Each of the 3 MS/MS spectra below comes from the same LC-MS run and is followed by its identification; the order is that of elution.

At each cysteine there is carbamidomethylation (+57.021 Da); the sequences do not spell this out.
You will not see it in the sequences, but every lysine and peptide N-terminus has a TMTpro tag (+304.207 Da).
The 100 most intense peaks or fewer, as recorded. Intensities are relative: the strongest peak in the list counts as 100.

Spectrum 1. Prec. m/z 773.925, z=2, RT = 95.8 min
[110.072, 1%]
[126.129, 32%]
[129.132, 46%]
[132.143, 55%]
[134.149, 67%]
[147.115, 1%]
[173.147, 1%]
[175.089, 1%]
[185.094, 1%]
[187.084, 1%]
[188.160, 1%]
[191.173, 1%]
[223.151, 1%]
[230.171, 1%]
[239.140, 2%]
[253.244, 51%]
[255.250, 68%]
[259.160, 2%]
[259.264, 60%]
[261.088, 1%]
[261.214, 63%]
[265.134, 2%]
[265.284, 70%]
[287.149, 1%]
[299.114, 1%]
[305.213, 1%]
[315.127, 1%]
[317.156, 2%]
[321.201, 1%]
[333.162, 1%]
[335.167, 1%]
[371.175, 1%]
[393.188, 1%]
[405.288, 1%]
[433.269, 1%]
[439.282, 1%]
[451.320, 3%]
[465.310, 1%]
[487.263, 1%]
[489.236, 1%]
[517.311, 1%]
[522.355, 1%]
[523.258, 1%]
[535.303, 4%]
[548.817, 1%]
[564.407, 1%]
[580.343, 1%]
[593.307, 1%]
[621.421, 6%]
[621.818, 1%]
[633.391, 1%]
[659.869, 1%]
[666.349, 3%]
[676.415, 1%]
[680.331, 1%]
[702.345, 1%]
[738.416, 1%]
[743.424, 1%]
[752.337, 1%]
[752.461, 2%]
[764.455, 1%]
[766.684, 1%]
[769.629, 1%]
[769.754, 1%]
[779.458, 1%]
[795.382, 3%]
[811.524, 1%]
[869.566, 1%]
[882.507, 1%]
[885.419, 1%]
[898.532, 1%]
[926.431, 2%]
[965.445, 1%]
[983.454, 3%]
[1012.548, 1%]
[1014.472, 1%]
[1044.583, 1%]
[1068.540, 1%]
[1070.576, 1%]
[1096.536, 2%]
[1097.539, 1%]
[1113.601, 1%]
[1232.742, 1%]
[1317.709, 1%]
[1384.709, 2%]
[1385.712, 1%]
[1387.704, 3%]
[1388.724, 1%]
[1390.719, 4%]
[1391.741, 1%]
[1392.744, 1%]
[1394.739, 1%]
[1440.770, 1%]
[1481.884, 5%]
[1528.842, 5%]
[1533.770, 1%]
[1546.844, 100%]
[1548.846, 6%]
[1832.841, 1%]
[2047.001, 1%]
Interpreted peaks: 451.320 = y1+, 564.407 = y2+, 621.421 = y3+, 752.461 = y4+, 1012.548 = y6+, 535.303 = b2+, 666.349 = b3+, 795.382 = b4+, 926.431 = b5+, 983.454 = b6+, 1096.536 = b7+, 965.445 = b6-H2O+, 1068.540 = a7+, 1546.844 = prec+, 305.213 = intact tag, 126.129 = reporter ion, 129.132 = reporter ion, 132.143 = reporter ion, 134.149 = reporter ion, 1097.539 = b7+ iso1
Ranked matches:
1. TEMEMGLK, probability 90%

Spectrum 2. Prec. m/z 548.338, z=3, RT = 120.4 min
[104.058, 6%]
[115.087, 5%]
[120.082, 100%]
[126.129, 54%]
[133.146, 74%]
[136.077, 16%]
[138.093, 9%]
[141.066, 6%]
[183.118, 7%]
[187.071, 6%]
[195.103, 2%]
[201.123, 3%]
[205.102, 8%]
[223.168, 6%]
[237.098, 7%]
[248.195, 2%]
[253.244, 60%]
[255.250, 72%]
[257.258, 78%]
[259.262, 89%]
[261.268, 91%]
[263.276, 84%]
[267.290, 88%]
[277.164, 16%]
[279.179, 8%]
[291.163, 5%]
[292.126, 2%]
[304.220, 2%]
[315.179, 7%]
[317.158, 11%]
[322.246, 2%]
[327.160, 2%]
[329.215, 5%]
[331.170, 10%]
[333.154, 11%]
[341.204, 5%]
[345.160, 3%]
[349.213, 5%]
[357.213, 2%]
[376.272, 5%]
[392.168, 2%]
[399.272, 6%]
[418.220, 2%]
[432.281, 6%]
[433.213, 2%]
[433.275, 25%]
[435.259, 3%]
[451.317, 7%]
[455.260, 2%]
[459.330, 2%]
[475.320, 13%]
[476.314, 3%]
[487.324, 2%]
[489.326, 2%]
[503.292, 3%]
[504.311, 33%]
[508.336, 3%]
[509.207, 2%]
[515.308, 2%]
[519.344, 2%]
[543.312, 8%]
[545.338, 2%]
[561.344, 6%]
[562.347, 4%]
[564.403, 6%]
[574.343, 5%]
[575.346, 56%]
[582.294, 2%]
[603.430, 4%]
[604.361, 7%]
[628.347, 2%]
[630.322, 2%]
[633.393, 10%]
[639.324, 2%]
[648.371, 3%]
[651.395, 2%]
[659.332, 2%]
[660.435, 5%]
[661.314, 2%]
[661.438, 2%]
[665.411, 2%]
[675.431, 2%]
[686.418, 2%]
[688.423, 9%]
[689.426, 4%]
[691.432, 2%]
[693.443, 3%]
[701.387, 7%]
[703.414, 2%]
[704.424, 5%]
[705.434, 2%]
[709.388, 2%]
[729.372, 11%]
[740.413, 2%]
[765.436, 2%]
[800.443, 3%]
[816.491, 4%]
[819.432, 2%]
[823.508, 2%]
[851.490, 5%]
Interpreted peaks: 451.317 = y1+, 564.403 = y2+, 693.443 = y3+, 475.320 = b2+, 633.393 = b4+, 704.424 = b5+, 851.490 = b6+, 675.431 = y3-H2O+, 686.418 = b5-H2O+, 120.082 = imm F, 126.129 = reporter ion, 133.146 = reporter ion
Ranked matches:
1. AVSAAFVEIK, probability 90%

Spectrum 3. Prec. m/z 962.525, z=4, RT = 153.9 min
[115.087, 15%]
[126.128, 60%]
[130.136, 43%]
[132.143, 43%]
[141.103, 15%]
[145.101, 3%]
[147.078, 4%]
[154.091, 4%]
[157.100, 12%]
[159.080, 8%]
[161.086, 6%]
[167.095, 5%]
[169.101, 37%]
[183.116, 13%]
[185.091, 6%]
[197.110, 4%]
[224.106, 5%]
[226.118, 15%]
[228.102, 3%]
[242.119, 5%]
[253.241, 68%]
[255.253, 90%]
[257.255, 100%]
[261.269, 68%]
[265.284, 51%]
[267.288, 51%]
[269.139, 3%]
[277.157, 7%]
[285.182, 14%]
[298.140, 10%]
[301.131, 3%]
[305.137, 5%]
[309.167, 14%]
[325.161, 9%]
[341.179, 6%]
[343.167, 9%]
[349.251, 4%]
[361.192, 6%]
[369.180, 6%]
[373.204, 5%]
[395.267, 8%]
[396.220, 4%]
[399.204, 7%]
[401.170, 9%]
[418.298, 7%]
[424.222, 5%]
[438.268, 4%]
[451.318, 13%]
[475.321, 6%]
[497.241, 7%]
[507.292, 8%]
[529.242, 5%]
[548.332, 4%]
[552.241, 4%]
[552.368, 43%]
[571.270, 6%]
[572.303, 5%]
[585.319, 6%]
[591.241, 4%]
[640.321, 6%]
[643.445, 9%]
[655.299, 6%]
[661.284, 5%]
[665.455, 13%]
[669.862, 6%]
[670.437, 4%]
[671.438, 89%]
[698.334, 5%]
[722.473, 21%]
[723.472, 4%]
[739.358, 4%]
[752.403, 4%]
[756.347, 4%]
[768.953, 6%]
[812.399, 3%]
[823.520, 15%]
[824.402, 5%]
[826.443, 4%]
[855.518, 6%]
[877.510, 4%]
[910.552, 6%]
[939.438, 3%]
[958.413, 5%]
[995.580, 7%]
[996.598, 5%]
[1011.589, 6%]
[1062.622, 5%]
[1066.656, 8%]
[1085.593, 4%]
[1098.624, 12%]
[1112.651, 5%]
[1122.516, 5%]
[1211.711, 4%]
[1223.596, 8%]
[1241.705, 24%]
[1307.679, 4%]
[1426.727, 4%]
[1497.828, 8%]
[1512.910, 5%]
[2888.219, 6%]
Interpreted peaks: 451.318 = y1+, 552.368 = y2+, 665.455 = y3+, 722.473 = y4+, 823.520 = y5+, 910.552 = y6+, 1011.589 = y7+, 1098.624 = y8+, 1211.711 = y9+, 418.298 = b1+, 475.321 = b2+, 671.438 = b4+, 855.518 = b6+, 1112.651 = b9+, 1241.705 = b10+, 995.580 = b8-H2O+, 643.445 = a4+, 298.140 = internal EPA, 341.179 = internal VPSG, 438.268 = internal LPQV, 571.270 = internal PSGTVE, 126.128 = reporter ion, 130.136 = reporter ion, 132.143 = reporter ion, 723.472 = y4+ iso1
Ranked matches:
1. LGPVPSGTVEPAEAQSATSDLPQVLSTSTGLTK, probability 90%

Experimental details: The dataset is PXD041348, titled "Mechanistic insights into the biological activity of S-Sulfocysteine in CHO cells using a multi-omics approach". Organism(s): Cricetulus griseus. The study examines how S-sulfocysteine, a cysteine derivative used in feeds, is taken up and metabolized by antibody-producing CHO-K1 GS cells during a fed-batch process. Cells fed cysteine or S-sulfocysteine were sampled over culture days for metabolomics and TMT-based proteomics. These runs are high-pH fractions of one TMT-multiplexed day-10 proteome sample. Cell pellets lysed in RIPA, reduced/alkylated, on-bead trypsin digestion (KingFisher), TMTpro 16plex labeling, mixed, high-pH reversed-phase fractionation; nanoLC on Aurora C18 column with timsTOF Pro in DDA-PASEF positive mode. Recorded for this sample: run type: fraction series; strain: CHO-K1 GS; material: cells; extract: tryptic peptides, high pH reversed-phase fraction; fraction: fraction 3. Peptides were generated by digestion with trypsin. Acquisition was done on timsTOF Pro.